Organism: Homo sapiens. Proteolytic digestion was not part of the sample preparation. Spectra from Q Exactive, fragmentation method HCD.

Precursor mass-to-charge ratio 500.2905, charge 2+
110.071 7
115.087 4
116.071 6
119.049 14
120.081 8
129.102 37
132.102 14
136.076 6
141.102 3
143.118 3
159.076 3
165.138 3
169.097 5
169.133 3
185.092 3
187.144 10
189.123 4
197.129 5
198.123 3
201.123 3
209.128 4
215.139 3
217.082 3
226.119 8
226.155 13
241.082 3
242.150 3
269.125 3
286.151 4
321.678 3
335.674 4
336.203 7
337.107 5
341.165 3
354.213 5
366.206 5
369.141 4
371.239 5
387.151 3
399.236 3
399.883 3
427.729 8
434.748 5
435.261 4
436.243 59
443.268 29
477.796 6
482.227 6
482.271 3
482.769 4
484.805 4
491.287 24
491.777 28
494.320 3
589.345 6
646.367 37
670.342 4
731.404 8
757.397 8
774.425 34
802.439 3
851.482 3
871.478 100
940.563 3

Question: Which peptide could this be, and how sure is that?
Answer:
  KPQGPRGFL 99%

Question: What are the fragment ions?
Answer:
120.081 → imm(F)
132.102 → y1
198.123 → int. PQ-CO
209.128 → b2-NH3
226.119 → int. PQ
226.155 → b2
336.203 → b3-H2O
354.213 → b3
427.729 → y8-NH3 2+
436.243 → y8 2+
491.287 → p-H2O 2+
491.777 → p-NH3 2+
589.345 → y5
646.367 → y6
757.397 → y7-NH3
774.425 → y7
871.478 → y8

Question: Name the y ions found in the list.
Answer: y1, y5, y6, y7 and y8.